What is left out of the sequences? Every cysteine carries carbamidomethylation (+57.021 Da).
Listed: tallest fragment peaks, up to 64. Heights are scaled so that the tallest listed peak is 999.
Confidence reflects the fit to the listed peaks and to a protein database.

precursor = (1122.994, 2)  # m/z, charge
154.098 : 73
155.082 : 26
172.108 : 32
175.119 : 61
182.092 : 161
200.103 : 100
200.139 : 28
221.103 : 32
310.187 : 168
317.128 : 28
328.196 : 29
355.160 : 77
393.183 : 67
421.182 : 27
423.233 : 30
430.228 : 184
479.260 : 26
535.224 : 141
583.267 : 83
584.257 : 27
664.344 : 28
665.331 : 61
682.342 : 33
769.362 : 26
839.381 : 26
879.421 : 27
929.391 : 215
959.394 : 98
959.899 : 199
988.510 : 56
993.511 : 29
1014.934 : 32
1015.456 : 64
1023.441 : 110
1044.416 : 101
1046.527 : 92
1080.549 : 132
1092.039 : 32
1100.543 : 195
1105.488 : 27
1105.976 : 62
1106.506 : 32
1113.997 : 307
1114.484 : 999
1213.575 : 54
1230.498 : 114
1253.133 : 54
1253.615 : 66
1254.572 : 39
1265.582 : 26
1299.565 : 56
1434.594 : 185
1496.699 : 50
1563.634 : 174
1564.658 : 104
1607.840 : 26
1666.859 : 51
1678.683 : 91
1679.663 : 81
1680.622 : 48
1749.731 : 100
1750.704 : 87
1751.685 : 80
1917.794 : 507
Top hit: QAKPAADEGFWDCSVCTFR (99%)
Molecular formula: C97H141N27O31S2 | Calculated mass: 2243.9728 Da | Intensity explained: 66% | Bonds covered: 14 of 18 | Measured neutral mass: 2243.973 Da | Residues whose order the peaks leave open: Q1-A2, P4-A5, G9-F10, T17-F18
Interpreted peaks:
172.108	a2+
175.119	y1+
182.092	b2-H2O+
200.103	b2+
200.139	int(AK)
310.187	b3-H2O+
328.196	b3+
355.160	int(PAAD)
423.233	y3+
479.260	b5-NH3+
583.267	y4+
664.344	b7-H2O+
665.331	b7-NH3+
682.342	b7+
769.362	y6+
929.391	y7+
959.394	y16++
959.899	y16++ M+1
1014.934	y17-NH3++
1023.441	y17++
1044.416	y8+
1113.997	p-H2O++
1114.484	p-NH3++
1230.498	y9+
1299.565	b12-NH3+
1434.594	y11+
1563.634	b14+
1678.683	y13+
1749.731	y14+
1917.794	y16+

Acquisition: The analysed material came from Homo sapiens. The sample: strain: LoVo. The peptides come from proteins digested with trypsin. Fragmentation mode: HCD.